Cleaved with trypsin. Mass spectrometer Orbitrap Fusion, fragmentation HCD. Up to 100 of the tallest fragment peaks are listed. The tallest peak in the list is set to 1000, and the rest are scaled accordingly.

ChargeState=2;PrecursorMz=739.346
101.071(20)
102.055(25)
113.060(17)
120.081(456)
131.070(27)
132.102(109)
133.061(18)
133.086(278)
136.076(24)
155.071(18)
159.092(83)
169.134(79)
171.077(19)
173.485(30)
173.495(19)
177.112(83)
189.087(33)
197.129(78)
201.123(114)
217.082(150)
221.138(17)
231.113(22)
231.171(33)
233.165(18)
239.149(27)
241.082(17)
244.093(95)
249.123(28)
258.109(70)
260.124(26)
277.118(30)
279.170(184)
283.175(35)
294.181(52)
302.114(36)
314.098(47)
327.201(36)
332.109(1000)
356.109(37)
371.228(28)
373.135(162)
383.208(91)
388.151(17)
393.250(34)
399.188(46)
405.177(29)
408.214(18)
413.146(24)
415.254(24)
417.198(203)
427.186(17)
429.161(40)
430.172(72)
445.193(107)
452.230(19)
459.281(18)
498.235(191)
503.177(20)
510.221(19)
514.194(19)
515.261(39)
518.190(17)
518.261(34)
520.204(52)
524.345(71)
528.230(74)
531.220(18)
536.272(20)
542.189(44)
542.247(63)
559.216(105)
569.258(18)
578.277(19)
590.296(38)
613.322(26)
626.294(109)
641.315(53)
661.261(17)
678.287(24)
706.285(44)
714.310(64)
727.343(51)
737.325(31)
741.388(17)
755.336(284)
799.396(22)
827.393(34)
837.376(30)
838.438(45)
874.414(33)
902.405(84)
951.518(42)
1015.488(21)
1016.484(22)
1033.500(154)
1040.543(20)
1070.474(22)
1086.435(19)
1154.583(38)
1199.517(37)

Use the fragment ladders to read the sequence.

Precursor (2+) at m/z 739.346: neutral mass 1476.677 Da.

y ladder, starting at 19.018 for water plus a proton, read from the C-terminus:
y1 132.102: +113.084 = L/I
y2 279.170: +147.068 = F
y3 408.214: +129.044 = E
y4 536.272: +128.058 = Q
y6 837.376: +301.104 = a gap that fits D + W (order open)
y8 1033.500: +196.124 = a gap that fits P + V (order open)
Whole peptide (MH+) minus the last y ion: 444.18 = a stretch of undetermined residues

Reading from the N-terminal end, the b series starts at a proton (1.007):
b2 217.082: +216.075 = a gap that fits D + T, or E + S (order open)
b3 332.109: +115.027 = D
b4 445.193: +113.084 = L/I
b5 542.247: +97.054 = P
b6 641.315: +99.068 = V
b7 827.393: +186.078 = W
b9 1070.474: +243.081 = a gap that fits D + Q, or E + N, or G + W (order open)
b10 1199.517: +129.043 = E
End of the b ladder to MH+ - H2O: 260.16 = a gap that fits F + L/I (order open)

Joining the ladders at b 827.393 and y 536.272: 115.03 = D

These singly charged ions give only part of the sequence: [gap 216.075]DLPVWDQEFL. L = Leu or Ile.

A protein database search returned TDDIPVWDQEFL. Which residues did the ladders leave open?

TD accounts for the 216.075 gap (calc. 216.075).
Peptide mass: 1476.677 Da (calculated).

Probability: 99%
Fragment ions: 101.071 [imm Q], 102.055 [imm E], 120.081 [imm F], 132.102 [y1], 159.092 [imm W], 169.134 [int. PV-28], 189.087 [a2], 197.129 [int. PV], 217.082 [b2], 244.093 [int. DQ], 249.123 [int. EF-28], 258.109 [int. QE], 277.118 [int. EF], 279.170 [y2], 302.114 [int. WD], 314.098 [b3-18], 332.109 [b3], 373.135 [int. DQE], 383.208 [int. PVW], 405.177 [int. QEF], 408.214 [y3], 417.198 [a4], 427.186 [b4-18], 430.172 [int. WDQ], 445.193 [b4], 498.235 [int. PVWD], 518.261 [y4-18], 520.204 [int. DQEF], 536.272 [y4], 542.247 [b5], 559.216 [int. WDQE], 613.322 [a6], 626.294 [int. PVWDQ], 641.315 [b6], 755.336 [int. PVWDQE], 799.396 [a7], 827.393 [b7], 837.376 [y6], 1015.488 [y8-18], 1016.484 [y8-18 isotope], 1033.500 [y8], 1070.474 [b9], 1199.517 [b10]